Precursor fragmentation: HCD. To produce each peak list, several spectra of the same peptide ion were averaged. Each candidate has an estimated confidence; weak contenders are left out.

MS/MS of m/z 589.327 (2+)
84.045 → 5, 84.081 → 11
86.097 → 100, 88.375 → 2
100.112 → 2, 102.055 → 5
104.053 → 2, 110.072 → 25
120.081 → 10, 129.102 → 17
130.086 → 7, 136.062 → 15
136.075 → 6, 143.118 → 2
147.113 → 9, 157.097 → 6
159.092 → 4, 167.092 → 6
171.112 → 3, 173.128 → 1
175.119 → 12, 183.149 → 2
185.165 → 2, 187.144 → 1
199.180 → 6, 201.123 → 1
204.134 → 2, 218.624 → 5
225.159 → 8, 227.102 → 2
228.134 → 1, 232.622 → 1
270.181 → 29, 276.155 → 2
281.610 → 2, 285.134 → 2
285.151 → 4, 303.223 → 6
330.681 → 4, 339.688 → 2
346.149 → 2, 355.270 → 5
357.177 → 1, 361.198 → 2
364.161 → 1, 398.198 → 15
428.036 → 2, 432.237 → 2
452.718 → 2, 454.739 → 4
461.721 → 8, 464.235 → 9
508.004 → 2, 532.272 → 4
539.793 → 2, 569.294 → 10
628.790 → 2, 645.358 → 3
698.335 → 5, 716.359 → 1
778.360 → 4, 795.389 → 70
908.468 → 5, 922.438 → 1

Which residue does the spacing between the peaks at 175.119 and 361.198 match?
A difference of 186.079 is observed; it matches tryptophan (W), residue mass 186.079.

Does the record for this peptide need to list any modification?
No, none.

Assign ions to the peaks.
* 175.119 = y1 +R
* 361.198 = y2 +W
* 432.237 = y3 +A
* 569.294 = y4 +H
* 698.335 = y5 +E
* 795.389 = y6 +P
* 398.198 = y6(2+)
* 908.468 = y7 +L
* 454.739 = y7(2+)
* 539.793 = y9(2+) +GL
* 157.097 = b2 +VG
* 270.181 = b3 +L
* 778.360 = y6-17
* 129.102 = a2
* 143.118 = int(GL-28)
* 171.112 = int(GL)
* 227.102 = int(PE)
* 346.149 = int(PEH-18)
* 364.161 = int(PEH)
* 84.045 = immonium E-18
* 86.097 = immonium L/I
* 102.055 = immonium E
* 110.072 = immonium H
* 159.092 = immonium W

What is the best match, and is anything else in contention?
VGLLPEHAWR (prob. 99%)

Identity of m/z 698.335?
The ion y5 gives the peak at m/z 698.335; it corresponds to the last 5 residues (EHAWR), charge 1+.